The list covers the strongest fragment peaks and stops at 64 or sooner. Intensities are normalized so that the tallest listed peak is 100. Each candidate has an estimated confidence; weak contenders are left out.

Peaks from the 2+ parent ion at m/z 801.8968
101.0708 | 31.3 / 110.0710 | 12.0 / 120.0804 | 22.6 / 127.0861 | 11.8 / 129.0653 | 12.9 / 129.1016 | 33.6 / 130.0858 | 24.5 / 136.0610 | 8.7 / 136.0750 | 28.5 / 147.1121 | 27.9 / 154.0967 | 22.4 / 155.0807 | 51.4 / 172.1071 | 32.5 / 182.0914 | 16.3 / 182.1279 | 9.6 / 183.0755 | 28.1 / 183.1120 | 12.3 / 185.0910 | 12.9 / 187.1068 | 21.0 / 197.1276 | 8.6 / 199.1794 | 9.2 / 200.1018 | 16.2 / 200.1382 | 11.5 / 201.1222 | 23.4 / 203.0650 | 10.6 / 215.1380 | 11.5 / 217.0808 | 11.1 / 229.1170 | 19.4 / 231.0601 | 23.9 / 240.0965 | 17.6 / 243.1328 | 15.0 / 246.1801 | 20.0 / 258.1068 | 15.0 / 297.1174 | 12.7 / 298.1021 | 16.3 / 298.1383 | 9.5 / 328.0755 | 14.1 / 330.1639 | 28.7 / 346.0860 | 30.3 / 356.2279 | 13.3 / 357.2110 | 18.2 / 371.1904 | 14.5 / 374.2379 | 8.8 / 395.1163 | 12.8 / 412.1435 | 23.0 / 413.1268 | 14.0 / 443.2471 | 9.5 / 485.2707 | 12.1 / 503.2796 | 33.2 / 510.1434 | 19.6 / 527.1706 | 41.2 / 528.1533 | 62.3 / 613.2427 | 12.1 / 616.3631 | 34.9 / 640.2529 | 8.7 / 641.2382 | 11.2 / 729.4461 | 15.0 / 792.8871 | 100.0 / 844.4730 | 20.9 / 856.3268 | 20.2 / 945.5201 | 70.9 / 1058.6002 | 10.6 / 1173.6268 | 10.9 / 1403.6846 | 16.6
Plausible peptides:
- QADDDITDIIEQVK | near certain
Precursor error: +0.4 ppm
Matched intensity: 77%
Bond coverage: 11 of 13
Order taken from the database: Q1-A2
Peak annotations: [(101.0708, "a1"), (129.1016, "y1-H2O"), (130.0858, "y1-NH3"), (147.1121, "y1"), (172.1071, "a2"), (182.0914, "b2-H2O"), (183.0755, "b2-NH3"), (197.1276, "int IT-H2O"), (200.1018, "b2"), (201.1222, "int DI-CO"), (203.0650, "int DD-CO"), (215.1380, "int IT"), (217.0808, "int TD"), (229.1170, "int DI"), (231.0601, "int DD"), (240.0965, "int EQ-H2O"), (243.1328, "int IE"), (246.1801, "y2"), (258.1068, "int EQ"), (297.1174, "b3-H2O"), (298.1021, "b3-NH3"), (330.1639, "int DIT"), (346.0860, "int DDD"), (356.2279, "y3-H2O"), (357.2110, "y3-NH3"), (371.1904, "int IEQ"), (374.2379, "y3"), (412.1435, "b4-H2O"), (413.1268, "b4-NH3"), (443.2471, "int ITDI"), (485.2707, "y4-H2O"), (503.2796, "y4"), (527.1706, "b5-H2O"), (528.1533, "b5-NH3"), (616.3631, "y5"), (640.2529, "b6-H2O"), (641.2382, "b6-NH3"), (729.4461, "y6"), (792.8871, "precursor-H2O(2+)"), (844.4730, "y7"), (856.3268, "b8-H2O"), (945.5201, "y8"), (1058.6002, "y9"), (1173.6268, "y10"), (1403.6846, "y12")]

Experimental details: The sample analysed here came from Brugia malayi. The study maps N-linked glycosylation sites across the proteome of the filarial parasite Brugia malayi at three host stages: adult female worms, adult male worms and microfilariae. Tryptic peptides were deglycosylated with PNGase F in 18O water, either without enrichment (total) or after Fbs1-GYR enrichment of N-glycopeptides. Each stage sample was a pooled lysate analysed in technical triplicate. Recorded for this sample: material: microfilariae; time: microfilariae; treatment: PNGase F deglycosylation in 18O water; extract: total tryptic peptides (no enrichment). The protease used was trypsin. MS/MS on Q Exactive, fragmentation by HCD.